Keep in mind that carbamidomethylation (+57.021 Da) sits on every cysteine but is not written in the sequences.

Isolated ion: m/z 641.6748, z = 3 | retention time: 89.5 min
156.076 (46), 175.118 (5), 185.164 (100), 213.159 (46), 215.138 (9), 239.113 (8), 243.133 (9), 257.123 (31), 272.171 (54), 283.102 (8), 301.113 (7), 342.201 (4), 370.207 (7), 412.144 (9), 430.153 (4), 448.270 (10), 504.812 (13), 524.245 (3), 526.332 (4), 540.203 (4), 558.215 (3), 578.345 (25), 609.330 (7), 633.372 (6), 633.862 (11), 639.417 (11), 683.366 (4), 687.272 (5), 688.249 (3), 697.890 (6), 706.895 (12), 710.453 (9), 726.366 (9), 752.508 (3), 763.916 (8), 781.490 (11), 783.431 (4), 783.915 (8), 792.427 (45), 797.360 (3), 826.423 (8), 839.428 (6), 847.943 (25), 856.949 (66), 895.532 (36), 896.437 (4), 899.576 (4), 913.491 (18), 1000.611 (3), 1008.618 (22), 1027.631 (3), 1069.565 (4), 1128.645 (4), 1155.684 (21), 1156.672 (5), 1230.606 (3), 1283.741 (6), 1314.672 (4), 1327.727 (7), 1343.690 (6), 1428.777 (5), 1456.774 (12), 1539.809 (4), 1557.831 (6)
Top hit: SLHDALCVLAQTVKDPR
Chance of being right: 90%
Close rivals: none
Elemental formula: C82H139N25O26S; Calculated monoisotopic mass: 1922.0044 Da; Error: -0.9 ppm; Explained intensity: 9%; Backbone bonds with an ion: 4 of 16; Protein: T-complex protein 1 subunit beta (Cct2, G3HZ42); Position in protein: 389-405; Species: Cricetulus griseus; Stretches of unproven order: S1-A5, L6-C7, V8-D15
Peak labels:
156.076 46 ?
175.118 5 y1
185.164 100 ?
213.159 46 ?
215.138 9 ?
239.113 8 ?
243.133 9 ?
257.123 31 ?
272.171 54 y2
283.102 8 ?
301.113 7 ?
342.201 4 ?
370.207 7 ?
412.144 9 ?
430.153 4 ?
448.270 10 ?
504.812 13 ?
524.245 3 b5
526.332 4 ?
540.203 4 ?
558.215 3 ?
578.345 25 ?
609.330 7 ?
633.372 6 ?
633.862 11 ?
639.417 11 ?
683.366 4 ?
687.272 5 ?
688.249 3 ?
697.890 6 ?
706.895 12 ?
710.453 9 ?
726.366 9 ?
752.508 3 ?
763.916 8 ?
781.490 11 ?
783.431 4 ?
783.915 8 ?
792.427 45 ?
797.360 3 b7
826.423 8 b15^2
839.428 6 ?
847.943 25 ?
856.949 66 ?
895.532 36 ?
896.437 4 ?
899.576 4 ?
913.491 18 ?
1000.611 3 ?
1008.618 22 ?
1027.631 3 ?
1069.565 4 ?
1128.645 4 ?
1155.684 21 ?
1156.672 5 ?
1230.606 3 ?
1283.741 6 ?
1314.672 4 ?
1327.727 7 ?
1343.690 6 ?
1428.777 5 ?
1456.774 12 ?
1539.809 4 ?
1557.831 6 ?

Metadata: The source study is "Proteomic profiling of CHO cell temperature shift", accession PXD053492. Organism of origin: Cricetulus griseus. Proteins were proteolysed with trypsin. MS instrument: Orbitrap Eclipse | fragmentation: HCD.